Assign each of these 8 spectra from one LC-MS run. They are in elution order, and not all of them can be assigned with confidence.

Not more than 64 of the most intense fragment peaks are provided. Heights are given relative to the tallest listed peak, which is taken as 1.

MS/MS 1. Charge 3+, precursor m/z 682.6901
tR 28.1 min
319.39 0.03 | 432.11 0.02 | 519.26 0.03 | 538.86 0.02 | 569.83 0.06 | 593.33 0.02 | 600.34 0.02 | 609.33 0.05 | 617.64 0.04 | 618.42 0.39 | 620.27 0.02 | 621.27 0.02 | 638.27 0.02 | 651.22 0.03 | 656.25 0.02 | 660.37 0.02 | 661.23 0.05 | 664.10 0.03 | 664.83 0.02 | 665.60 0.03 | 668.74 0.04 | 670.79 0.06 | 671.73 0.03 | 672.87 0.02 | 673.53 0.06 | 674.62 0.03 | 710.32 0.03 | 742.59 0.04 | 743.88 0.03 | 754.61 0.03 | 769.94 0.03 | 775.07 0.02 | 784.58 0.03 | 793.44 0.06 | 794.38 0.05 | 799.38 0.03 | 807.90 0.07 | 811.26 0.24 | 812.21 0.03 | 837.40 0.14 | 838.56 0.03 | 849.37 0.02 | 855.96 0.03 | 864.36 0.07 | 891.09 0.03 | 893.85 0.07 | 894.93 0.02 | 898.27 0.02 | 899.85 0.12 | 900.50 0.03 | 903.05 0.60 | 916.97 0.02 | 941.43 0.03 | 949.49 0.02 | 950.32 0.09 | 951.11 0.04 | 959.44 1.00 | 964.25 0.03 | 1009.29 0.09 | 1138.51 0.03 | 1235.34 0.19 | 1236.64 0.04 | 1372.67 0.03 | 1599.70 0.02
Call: KLMSTIHPEGNQFMIATK
P(correct): 99%
Fragment annotation: y4 at 432.11, b9²⁺ at 519.26, y10²⁺ at 569.83, y11²⁺ at 618.42, b12²⁺ at 668.74, y6 at 710.32, b14²⁺ at 807.90, b7 at 811.26, b7 isotope at 812.21, y15²⁺ at 837.40, b15²⁺ at 864.36, b16²⁺ at 899.85, y16²⁺ at 903.05, b17²⁺ or y17-H2O²⁺ at 950.32, y17²⁺ at 959.44, y9 at 1009.29, y10 at 1138.51, y11 at 1235.34, y12 at 1372.67

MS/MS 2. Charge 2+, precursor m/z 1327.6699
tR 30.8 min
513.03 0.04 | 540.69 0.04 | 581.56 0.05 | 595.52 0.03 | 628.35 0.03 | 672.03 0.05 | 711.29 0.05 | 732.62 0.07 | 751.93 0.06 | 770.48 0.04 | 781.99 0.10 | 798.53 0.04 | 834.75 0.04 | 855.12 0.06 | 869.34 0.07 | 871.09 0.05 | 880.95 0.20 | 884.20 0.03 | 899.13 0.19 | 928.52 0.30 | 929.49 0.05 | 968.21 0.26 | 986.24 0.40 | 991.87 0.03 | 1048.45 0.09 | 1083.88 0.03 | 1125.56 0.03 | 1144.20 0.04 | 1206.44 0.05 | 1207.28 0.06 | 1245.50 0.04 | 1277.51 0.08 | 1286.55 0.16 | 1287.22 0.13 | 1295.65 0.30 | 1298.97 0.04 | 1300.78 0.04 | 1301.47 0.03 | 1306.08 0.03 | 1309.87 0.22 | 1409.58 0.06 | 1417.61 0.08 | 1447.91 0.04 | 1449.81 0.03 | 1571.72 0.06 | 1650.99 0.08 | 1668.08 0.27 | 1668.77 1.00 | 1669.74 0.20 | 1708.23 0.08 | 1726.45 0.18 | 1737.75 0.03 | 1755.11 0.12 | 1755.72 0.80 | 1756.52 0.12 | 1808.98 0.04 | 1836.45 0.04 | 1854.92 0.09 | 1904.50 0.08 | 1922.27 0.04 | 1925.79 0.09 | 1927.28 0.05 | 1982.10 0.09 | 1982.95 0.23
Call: EGSITAIGAVSPPGGDTSEPVTQNTLR
P(correct): 90%
Fragment annotation: b8-H2O at 711.29, y16²⁺ at 834.75, b10 at 899.13, y8 at 928.52, y8 isotope at 929.49, b11-H2O at 968.21, b11 at 986.24, y20²⁺ at 991.87, y21²⁺ at 1048.45, y22²⁺ at 1083.88, y11 at 1245.50, b16 at 1409.58, y13 at 1417.61, y15 at 1571.72, y16 at 1668.77, y16 isotope at 1669.74, b19 at 1726.45, y17-H2O at 1737.75, y17 at 1755.72, y18 at 1854.92, y19 at 1925.79, y20 at 1982.95

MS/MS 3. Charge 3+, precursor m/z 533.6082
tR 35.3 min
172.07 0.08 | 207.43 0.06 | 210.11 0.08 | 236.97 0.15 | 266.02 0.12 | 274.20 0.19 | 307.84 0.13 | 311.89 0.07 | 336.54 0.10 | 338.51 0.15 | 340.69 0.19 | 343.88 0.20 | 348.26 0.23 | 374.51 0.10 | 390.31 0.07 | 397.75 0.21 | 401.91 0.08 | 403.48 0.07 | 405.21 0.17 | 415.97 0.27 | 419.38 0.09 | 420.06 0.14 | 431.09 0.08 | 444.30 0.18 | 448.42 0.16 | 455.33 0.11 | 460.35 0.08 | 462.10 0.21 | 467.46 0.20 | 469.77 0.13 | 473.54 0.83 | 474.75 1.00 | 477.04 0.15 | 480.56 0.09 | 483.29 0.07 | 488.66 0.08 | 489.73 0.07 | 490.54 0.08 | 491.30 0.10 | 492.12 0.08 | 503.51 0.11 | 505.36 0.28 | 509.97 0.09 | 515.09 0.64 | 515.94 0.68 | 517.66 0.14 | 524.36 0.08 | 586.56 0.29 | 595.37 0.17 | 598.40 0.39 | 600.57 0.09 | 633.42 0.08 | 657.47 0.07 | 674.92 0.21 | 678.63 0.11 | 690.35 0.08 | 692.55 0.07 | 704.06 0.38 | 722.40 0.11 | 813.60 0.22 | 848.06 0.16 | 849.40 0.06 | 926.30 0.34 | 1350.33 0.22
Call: no reliable match

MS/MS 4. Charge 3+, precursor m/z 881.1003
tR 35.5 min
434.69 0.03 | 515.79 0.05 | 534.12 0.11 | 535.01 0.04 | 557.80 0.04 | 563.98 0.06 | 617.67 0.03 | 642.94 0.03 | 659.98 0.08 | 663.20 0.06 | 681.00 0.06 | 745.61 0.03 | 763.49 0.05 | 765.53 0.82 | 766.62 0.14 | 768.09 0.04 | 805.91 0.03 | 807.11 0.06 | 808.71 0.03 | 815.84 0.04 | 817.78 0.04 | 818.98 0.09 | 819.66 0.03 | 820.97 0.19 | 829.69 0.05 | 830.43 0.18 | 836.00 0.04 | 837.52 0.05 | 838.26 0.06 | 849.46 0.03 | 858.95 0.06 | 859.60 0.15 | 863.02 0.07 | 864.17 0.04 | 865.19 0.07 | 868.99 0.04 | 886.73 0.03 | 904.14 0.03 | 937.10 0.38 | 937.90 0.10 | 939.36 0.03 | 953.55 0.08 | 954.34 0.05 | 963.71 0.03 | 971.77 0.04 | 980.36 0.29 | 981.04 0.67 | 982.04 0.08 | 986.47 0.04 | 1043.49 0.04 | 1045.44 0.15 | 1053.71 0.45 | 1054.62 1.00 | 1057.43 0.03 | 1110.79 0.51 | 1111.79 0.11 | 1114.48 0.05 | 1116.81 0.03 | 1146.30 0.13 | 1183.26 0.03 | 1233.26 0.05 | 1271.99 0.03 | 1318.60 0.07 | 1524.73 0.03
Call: none found

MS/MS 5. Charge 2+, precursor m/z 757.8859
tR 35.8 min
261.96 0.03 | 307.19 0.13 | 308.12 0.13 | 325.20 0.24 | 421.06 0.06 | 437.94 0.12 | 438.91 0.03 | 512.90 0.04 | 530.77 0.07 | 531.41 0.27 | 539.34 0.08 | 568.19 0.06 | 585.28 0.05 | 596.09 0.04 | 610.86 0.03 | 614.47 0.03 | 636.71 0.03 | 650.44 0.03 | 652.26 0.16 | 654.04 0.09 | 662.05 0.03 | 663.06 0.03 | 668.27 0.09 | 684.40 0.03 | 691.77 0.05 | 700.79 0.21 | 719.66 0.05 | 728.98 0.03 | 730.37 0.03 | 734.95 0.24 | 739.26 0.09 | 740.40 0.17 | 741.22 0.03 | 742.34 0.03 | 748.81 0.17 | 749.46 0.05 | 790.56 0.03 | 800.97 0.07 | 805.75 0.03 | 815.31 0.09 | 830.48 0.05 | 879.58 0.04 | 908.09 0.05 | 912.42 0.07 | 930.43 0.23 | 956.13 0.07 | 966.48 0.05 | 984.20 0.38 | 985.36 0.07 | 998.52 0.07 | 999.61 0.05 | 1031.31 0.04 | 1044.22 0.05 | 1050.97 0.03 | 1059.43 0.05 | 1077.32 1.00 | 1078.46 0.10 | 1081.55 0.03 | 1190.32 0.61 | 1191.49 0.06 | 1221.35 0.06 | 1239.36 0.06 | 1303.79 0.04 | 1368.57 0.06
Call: unidentified

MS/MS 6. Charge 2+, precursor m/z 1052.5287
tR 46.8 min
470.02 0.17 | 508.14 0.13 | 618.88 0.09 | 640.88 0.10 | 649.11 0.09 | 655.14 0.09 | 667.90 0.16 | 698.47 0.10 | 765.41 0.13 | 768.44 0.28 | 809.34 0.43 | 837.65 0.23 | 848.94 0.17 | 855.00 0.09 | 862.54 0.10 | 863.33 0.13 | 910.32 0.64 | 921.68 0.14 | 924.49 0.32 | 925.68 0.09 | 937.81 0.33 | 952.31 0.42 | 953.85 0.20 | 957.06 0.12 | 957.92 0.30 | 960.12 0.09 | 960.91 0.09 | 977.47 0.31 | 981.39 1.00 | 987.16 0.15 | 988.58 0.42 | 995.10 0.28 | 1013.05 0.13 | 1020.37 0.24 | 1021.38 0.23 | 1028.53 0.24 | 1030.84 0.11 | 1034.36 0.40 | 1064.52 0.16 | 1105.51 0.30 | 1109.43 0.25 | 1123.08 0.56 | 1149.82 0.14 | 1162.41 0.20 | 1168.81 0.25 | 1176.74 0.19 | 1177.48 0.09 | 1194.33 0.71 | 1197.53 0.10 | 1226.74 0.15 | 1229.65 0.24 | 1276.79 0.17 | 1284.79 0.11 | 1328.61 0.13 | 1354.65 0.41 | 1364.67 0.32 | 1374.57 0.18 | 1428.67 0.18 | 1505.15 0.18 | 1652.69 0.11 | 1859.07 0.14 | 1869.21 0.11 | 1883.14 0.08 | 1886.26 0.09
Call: GSYAFALVDAQAPDVFYAAK
P(correct): 90%
Fragment annotation: b5-H2O at 508.14, b8 at 809.34, y16²⁺ at 863.33, y8 at 910.32, b9 at 924.49, b9 isotope at 925.68, b10-H2O at 977.47, y9 at 981.39, b11-H2O at 1105.51, y10 at 1109.43, y11-H2O at 1162.41, b12-NH3 at 1177.48, b12 at 1194.33, b16 at 1652.69

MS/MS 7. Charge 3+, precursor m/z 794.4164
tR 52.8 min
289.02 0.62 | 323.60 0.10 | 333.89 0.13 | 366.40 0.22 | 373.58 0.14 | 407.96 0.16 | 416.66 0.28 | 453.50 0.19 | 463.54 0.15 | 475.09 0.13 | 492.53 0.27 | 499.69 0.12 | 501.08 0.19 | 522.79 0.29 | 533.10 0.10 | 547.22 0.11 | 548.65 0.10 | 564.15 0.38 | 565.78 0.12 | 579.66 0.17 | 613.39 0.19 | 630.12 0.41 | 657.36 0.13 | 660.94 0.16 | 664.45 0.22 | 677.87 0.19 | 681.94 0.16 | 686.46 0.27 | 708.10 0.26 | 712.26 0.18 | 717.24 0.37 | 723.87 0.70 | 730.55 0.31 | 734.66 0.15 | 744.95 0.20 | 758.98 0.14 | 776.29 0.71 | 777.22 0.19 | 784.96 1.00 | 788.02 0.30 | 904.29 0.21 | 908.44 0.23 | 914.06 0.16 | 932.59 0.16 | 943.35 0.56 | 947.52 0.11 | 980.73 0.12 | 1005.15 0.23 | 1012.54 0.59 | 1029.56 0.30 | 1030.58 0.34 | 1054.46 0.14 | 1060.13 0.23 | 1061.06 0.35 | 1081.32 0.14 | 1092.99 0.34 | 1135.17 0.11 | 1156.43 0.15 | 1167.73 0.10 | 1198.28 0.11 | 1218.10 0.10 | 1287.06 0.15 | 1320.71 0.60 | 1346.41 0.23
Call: [Gln->pyro-Glu]-QVILESM[Oxidation]NFPEPVIEVAIEPK
P(correct): 90%
Fragment annotation: b10²⁺ at 579.66, y12²⁺ at 660.94, y7 at 784.96, p-H2O³⁺ at 788.02, y16²⁺ at 908.44, b8 at 914.06, b18²⁺ at 1005.15, y18²⁺ at 1029.56, b9 at 1061.06, y20²⁺ at 1135.17

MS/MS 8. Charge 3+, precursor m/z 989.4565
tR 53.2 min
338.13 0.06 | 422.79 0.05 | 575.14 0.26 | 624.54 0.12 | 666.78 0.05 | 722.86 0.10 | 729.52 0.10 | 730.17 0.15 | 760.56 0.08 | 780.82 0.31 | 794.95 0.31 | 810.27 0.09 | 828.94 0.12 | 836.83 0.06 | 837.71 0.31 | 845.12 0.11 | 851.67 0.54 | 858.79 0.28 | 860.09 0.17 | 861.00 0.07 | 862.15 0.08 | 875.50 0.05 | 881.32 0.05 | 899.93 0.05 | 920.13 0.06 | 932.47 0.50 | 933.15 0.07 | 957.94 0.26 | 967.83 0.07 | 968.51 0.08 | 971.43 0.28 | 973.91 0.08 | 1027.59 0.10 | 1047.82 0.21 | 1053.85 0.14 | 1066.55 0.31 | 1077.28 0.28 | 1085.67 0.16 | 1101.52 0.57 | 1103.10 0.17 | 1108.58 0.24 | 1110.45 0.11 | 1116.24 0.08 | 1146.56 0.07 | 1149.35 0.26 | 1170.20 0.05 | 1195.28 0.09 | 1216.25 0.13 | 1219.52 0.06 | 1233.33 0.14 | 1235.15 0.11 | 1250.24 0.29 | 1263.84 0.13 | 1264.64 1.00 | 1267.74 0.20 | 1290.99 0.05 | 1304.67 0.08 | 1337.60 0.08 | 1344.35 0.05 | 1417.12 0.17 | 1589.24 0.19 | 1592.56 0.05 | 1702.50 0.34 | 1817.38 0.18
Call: GNEMTDVLNEFPELIDPNTGESLM[Oxidation]ER
P(correct): 90%
Fragment annotation: y10²⁺ at 575.14, b13-H2O²⁺ at 729.52, b14²⁺ at 794.95, y14²⁺ at 810.27, b15²⁺ at 851.67, y15²⁺ at 858.79, b8 at 860.09, b8 isotope at 861.00, y8-H2O at 920.13, y16²⁺ at 932.47, b17²⁺ at 957.94, y18²⁺ at 1053.85, y19-H2O²⁺ at 1101.52, b10 at 1103.10, y19²⁺ at 1110.45, y10 at 1149.35, b11-NH3 at 1233.33, b11 at 1250.24, y11 at 1264.64, y22²⁺ at 1267.74, b14 at 1589.24, b15 at 1702.50, b16 at 1817.38

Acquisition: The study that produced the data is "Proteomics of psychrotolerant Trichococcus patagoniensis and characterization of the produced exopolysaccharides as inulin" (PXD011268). The sample was taken from Trichococcus patagoniensis. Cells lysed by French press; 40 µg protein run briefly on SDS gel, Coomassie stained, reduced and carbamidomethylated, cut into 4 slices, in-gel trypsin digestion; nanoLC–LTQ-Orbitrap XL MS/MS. Recorded for this sample: strain: DSM 18806T; material: cells; treatment: growth at 30 °C; extract: French press lysate, in-gel tryptic digest; fraction: gel slice a. Proteolytic enzyme: trypsin. Dissociation method: CID. Expect fragment mass errors of up to 0.5 m/z.